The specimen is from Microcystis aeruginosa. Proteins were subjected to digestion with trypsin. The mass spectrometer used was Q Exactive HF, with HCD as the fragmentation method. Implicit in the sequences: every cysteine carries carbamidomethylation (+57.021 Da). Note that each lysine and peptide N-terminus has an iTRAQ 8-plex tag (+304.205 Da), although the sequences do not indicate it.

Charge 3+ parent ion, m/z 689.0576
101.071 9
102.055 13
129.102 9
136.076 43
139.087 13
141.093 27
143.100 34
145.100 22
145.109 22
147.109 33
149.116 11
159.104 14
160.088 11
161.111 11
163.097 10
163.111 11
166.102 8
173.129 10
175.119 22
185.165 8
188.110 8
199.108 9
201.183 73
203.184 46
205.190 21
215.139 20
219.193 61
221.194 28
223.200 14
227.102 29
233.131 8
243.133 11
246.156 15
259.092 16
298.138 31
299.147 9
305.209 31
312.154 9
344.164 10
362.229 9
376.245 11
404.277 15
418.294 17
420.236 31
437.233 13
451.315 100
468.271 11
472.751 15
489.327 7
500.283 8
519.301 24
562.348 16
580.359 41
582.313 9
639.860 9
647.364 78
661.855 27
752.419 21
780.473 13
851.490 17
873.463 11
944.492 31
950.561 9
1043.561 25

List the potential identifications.
DVQPEAVIESIEK, 0.99

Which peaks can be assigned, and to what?
* 451.32 = y1
* 580.36 = y2
* 780.47 = y4
* 420.24 = b1
* 519.30 = b2
* 647.36 = b3
* 873.46 = b5
* 944.49 = b6
* 1043.56 = b7
* 562.35 = y2-H2O
* 298.14 = int. PEA
* 101.07 = Imm-Q
* 102.06 = Imm-E
* 305.21 = cleaved tag

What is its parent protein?
Radical SAM core domain-containing protein (MAE_04140, B0JN72), residues 280 to 292.

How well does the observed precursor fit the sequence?
Calculation gives m/z 689.0594, hence an error of -2.6 ppm.

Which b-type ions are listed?
b1, b2, b3, b5, b6 and b7.